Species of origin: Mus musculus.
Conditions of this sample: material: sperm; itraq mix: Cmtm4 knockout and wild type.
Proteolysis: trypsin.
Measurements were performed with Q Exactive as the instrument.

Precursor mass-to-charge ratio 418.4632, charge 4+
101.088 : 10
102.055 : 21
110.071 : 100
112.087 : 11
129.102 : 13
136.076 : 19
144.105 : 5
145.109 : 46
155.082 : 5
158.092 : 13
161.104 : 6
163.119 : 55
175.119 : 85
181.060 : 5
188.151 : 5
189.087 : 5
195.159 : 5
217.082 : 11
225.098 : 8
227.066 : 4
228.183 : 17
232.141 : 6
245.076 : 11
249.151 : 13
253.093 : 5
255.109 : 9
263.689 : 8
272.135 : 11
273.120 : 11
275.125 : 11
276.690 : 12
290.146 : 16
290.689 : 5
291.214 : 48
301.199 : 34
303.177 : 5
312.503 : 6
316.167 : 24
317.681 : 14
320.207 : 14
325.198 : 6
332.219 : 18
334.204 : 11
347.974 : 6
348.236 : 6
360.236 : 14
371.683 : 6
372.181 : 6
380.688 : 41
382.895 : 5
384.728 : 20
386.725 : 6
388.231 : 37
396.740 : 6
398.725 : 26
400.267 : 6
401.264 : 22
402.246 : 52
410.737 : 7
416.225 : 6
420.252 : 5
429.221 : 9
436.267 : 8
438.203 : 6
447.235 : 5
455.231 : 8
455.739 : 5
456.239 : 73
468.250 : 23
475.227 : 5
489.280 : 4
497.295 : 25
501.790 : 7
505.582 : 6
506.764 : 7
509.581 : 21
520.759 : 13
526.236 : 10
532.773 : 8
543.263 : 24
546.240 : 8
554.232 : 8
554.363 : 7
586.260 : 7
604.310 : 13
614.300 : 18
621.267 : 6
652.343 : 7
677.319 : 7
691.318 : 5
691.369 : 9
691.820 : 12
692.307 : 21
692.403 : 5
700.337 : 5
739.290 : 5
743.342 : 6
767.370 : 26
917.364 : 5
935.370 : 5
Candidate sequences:
1. [+144.1021]-YK[+144.1021]SEDEANRDR [0.99]
Calculated monoisotopic mass: 1669.8263 Da; Precursor mass error: -1.6 ppm; Matched intensity: 37%; Cleavages seen: 8 of 10; Residues whose order the peaks leave open: A7-R9
Ions assigned: [(102.055, "E immonium"), (112.087, "R-NH3 immonium"), (136.076, "Y immonium"), (145.109, "cleaved tag"), (158.092, "y1-NH3"), (175.119, "y1"), (272.135, "y2-H2O"), (273.120, "y2-NH3"), (290.146, "y2"), (290.689, "b2++"), (316.167, "y5++"), (325.198, "b3-H2O++"), (334.204, "b3++"), (371.683, "y6-H2O++"), (380.688, "y6++"), (398.725, "b4++"), (429.221, "y3-NH3"), (438.203, "y7++"), (447.235, "b5-H2O++"), (455.231, "y10+++"), (456.239, "b5++"), (489.280, "internal-K[+144.1021]SE"), (520.759, "b6++"), (543.263, "y4-NH3"), (546.240, "y9++"), (604.310, "internal-K[+144.1021]SED"), (614.300, "y5-NH3"), (743.342, "y6-NH3")]